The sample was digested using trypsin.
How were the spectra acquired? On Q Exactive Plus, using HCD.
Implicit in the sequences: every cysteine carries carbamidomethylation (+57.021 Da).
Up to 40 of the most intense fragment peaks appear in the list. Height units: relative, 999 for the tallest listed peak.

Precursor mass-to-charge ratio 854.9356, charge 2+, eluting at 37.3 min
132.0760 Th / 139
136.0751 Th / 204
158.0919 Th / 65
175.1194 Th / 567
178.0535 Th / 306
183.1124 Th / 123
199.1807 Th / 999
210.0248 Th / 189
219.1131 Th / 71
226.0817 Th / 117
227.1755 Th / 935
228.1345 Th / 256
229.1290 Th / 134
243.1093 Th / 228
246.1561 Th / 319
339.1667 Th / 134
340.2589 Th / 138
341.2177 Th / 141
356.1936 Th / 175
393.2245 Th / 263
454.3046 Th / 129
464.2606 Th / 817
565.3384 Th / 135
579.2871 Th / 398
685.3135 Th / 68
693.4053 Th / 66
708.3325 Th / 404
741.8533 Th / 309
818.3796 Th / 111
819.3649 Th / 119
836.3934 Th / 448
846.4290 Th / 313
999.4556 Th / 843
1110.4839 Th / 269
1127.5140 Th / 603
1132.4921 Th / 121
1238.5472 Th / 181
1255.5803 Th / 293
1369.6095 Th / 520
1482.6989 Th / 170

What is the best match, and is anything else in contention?
LLLNQQYQEDAFAR
Match probability: 0.99

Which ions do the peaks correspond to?
Y immonium 136.0751, y_1-NH3 158.0919, y_1 175.1194, a_2 199.1807, internal-AF 219.1131, b_2 227.1755, internal-LN 228.1345, y_2-NH3 229.1290, internal-NQ 243.1093, y_2 246.1561, b_3 340.2589, internal-LLN 341.2177, internal-LNQ 356.1936, y_3 393.2245, b_4 454.3046, y_4 464.2606, b_5-NH3 565.3384, y_5 579.2871, y_11++ 685.3135, y_6 708.3325, y_12++ 741.8533, y_7-H2O 818.3796, y_7-NH3 819.3649, y_7 836.3934, precursor-NH3++ 846.4290, y_8 999.4556, y_9-NH3 1110.4839, y_9 1127.5140, y_10-NH3 1238.5472, y_10 1255.5803, y_11 1369.6095, y_12 1482.6989

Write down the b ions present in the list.
b2, b3 and b4.

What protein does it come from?
RCR-type E3 ubiquitin transferase (DDB_G0284853, Q54P29), residues 1426 to 1439.

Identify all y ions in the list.
y1, y2, y3, y4, y5, y6, y7, y8, y9, y10, y11 and y12.